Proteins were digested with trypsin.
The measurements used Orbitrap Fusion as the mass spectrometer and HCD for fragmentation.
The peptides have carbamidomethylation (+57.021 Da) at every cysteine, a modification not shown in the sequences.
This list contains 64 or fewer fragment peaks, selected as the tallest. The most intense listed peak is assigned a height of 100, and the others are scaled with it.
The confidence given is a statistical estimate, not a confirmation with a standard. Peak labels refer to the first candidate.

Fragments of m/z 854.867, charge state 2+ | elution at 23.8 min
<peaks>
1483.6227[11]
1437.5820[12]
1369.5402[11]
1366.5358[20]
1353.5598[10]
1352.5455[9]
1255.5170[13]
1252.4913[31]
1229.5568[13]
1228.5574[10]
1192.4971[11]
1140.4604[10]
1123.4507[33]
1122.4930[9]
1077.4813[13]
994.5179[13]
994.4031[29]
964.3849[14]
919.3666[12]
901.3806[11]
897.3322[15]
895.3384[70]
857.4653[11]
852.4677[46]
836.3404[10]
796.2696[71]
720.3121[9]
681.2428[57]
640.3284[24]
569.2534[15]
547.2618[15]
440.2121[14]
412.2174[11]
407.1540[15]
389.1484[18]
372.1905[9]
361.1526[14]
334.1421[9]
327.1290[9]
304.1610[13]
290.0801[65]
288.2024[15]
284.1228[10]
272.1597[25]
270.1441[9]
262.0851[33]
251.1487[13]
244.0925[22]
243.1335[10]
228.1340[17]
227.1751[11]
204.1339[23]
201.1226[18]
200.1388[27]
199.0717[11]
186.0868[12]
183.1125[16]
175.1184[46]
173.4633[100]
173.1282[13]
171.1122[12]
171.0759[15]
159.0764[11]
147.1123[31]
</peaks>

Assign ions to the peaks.
ion	m/z
y1 +R	175.12
y2 +E	304.16
y5 +GCC	681.24
y6 +N(deam)	796.27
y7 +V	895.34
y8 +V	994.40
y9 +E	1123.45
y10 +E	1252.49
y11 +N	1366.54
y12 +A	1437.58
b2 +TG	159.08
b3 +L	272.16
b5-17	440.21
b6-17	569.25

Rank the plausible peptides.
TGLANEEVVN(deam)GCCER
Probability correct: 99%
Alternative assignments: none